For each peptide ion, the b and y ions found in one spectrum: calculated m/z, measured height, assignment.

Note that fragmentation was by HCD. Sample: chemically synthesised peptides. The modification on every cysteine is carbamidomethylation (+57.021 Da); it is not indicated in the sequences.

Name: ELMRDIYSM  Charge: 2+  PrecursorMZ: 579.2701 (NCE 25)
(150.058,45) y1
(237.090,93) y2
(243.134,5) b2
(379.697,3) b6 2+
(400.154,10) y3
(461.229,3) b7 2+
(504.745,6) b8 2+
(530.276,1) b4
(645.302,7) b5
(758.387,44) b6
(784.366,5) y6
(915.406,21) y7
(921.450,100) b7
(1008.482,41) b8

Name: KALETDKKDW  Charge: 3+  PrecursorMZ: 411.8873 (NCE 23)
(200.139,2) b2
(205.097,13) y1
(221.637,1) b4 2+
(288.661,28) y4 2+
(313.223,2) b3
(320.124,3) y2
(346.174,4) y5 2+
(396.698,34) y6 2+
(442.266,9) b4
(448.219,5) y3
(457.769,7) b8 2+
(461.219,6) y7 2+
(515.282,18) b9 2+
(517.761,28) y8 2+
(543.314,1) b5
(553.280,100) y9 2+
(576.314,5) y4
(658.341,9) b6
(691.341,3) y5
(786.436,2) b7
(792.389,3) y6
(921.431,3) y7

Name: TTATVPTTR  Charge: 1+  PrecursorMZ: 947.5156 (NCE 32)
(175.119,71) y1
(276.167,15) y2
(375.187,34) b4
(474.267,100) y4
(573.336,25) y5

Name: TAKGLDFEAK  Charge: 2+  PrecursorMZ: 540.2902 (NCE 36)
(147.113,30) y1
(173.092,25) b2
(218.150,59) y2
(301.187,1) b3
(347.193,9) y3
(358.208,6) b4
(454.248,25) y8 2+
(471.293,4) b5
(489.766,5) y9 2+
(494.261,25) y4
(586.320,8) b6
(609.288,16) y5
(722.372,12) y6
(733.388,9) b7
(779.393,100) y7
(862.430,2) b8
(907.488,30) y8
(978.525,4) y9

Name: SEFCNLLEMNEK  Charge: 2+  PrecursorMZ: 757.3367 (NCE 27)
(147.113,12) y1
(217.082,87) b2
(364.150,16) b3
(390.198,18) y3
(521.239,63) y4
(524.181,10) b4
(649.299,40) y10 2+
(650.281,100) y5
(763.365,100) y6
(876.450,45) y7
(990.492,92) y8
(1150.523,77) y9
(1297.592,48) y10

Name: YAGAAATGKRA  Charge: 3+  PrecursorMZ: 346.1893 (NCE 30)
(216.140,2) y4 2+
(235.108,11) b2
(246.156,6) y2
(266.664,22) y5 2+
(292.129,3) b3
(302.182,39) y6 2+
(337.701,56) y7 2+
(363.166,2) b4
(373.219,26) y8 2+
(374.251,6) y3
(401.730,39) y9 2+
(431.272,55) y4
(434.203,1) b5
(437.249,24) y10 2+
(532.320,99) y5
(603.357,100) y6
(674.394,59) y7
(745.432,12) y8
(802.453,6) y9

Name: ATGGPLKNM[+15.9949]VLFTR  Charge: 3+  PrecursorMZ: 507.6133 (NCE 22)
(173.092,17) b2
(175.119,1) y1
(212.121,1) y3 2+
(268.663,2) y4 2+
(276.167,1) y2
(287.135,4) b4
(318.197,1) y5 2+
(370.208,1) b8 2+
(391.715,1) y6 2+
(423.235,13) y3
(443.726,7) b9 2+
(448.737,1) y7 2+
(493.260,6) b10 2+
(497.272,1) b6
(512.784,3) y8 2+
(536.319,21) y4
(549.802,2) b11 2+
(569.326,1) y9 2+
(617.852,19) y10 2+
(623.337,1) b12 2+
(625.367,1) b7
(635.388,5) y5
(646.363,10) y11 2+
(674.874,100) y12 2+
(725.398,6) y13 2+
(739.410,1) b8
(782.423,1) y6
(886.445,2) b9
(896.466,1) y7
(985.514,1) b10
(1024.561,1) y8

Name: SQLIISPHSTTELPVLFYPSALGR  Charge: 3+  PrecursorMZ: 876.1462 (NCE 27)
(175.119,10) y1
(216.098,33) b2
(232.140,3) y2
(300.677,5) y6 2+
(329.182,31) b3
(382.208,5) y7 2+
(442.266,19) b4
(503.294,6) y5
(555.350,25) b5
(600.346,100) y6
(610.345,27) y11 2+
(647.836,9) b12 2+
(704.378,11) b13 2+
(752.904,16) b14 2+
(763.410,55) y7
(802.438,16) b15 2+
(858.980,12) b16 2+
(875.972,47) y16 2+
(910.478,73) y8
(932.514,7) b17 2+
(993.028,7) y18 2+
(1023.562,37) y9
(1093.086,6) y20 2+
(1122.631,7) y10
(1149.628,7) y21 2+
(1206.170,6) y22 2+
(1219.683,36) y11
(1294.664,16) b12
(1407.748,36) b13
(1603.869,5) b15